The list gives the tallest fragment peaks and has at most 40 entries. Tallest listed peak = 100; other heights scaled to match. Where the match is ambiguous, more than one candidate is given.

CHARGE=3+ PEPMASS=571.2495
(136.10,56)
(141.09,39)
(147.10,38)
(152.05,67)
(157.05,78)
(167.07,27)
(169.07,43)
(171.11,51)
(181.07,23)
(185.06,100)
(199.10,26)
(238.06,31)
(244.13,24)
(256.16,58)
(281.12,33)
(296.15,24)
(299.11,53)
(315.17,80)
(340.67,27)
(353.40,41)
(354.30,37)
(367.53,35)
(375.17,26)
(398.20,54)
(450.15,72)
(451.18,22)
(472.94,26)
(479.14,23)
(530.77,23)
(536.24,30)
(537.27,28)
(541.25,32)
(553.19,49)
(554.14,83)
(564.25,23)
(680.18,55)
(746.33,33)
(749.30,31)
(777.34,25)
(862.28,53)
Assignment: SPAPSNPTLS[Phospho]PST[Phospho]PAK
Certainty: 90%
Alternatives: SPAPSNPTLS[Phospho]PS[Phospho]TPAK (5%)
Positional isomers that this scan does not fully resolve.
Matched intensity: 42%
Bonds covered: 6 of 15
Protein: Myb-binding protein 1A (Mybbp1a, Q7TPV4)
Protein positions: 1244-1259
Taxon: Mus musculus
Precursor neutral mass: 1710.727 Da
Peak labels, taking the likeliest candidate:
147.10  y1
157.05  a2
167.07  b2-H2O
185.06  b2
256.16  b3
315.17  y3
340.67  y6²⁺
375.17  y7-H3PO4²⁺
398.20  y4-H3PO4
479.14  y4-NH3
530.77  y10-H3PO4²⁺
554.14  b6
680.18  y6
749.30  y7-H3PO4

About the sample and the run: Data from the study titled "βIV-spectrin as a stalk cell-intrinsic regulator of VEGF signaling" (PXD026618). The specimen is from Mus musculus. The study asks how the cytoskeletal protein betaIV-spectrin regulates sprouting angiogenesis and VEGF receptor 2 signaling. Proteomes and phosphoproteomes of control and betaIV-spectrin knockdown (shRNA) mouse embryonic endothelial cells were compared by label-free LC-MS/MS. Sample conditions: material: endothelial cells; extract: phosphopeptide enrichment, TiO2. Mass spectrometer: Orbitrap Fusion Lumos. Fragment tolerance: 0.5 m/z.